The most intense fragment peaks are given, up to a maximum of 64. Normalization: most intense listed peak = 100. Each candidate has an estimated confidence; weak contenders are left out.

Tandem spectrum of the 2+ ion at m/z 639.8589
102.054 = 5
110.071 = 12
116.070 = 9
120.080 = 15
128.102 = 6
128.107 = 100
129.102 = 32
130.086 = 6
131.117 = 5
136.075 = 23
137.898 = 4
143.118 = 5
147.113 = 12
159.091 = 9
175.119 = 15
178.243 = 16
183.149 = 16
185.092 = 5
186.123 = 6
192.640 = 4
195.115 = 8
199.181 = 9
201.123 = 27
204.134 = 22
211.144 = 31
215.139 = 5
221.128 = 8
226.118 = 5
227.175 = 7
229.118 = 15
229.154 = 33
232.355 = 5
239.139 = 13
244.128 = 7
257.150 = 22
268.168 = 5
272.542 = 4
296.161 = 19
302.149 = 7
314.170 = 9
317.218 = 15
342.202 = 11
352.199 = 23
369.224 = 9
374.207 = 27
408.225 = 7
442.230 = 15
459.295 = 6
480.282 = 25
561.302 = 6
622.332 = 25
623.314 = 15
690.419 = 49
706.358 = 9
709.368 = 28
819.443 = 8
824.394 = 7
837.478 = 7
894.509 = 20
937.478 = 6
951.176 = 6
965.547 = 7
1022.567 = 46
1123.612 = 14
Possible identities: {"[Acetyl]-ITGAGFPIYIGK": "medium, 70%", "[Acetyl]-ITGAGFPLYIGK": "very low, 20%", "something else": "very low, 10%"}
Leucine and isoleucine cannot be told apart here.
Precursor neutral mass: 1277.703 Da
Assignments under the best match:
mz,ion
147.11,y1
204.13,y2
317.22,y3
480.28,y4
690.42,y6
894.51,y8
965.55,y9
1022.57,y10
1123.61,y11
257.15,b2
314.17,b3
442.23,b5
129.10,y1-H2O
130.09,y1-NH3
186.12,y2-H2O
239.14,b2-H2O
296.16,b3-H2O
128.11,a1
229.15,a2
183.15,PI-CO internal
211.14,PI internal
302.15,GFP internal
374.21,PIY internal
120.08,imm(F)
136.08,imm(Y)

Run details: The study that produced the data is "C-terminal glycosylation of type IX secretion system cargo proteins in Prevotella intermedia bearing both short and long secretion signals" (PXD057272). Sample origin: Prevotella intermedia ATCC 25611 = DSM 20706. Recorded for this sample: strain: ATCC 25611; medium: brain-heart infusion and tryptic soy broth with hemin, vitamin K and cysteine; time: 24 h growth. The digesting enzyme was trypsin. Acquired on Orbitrap Fusion Lumos.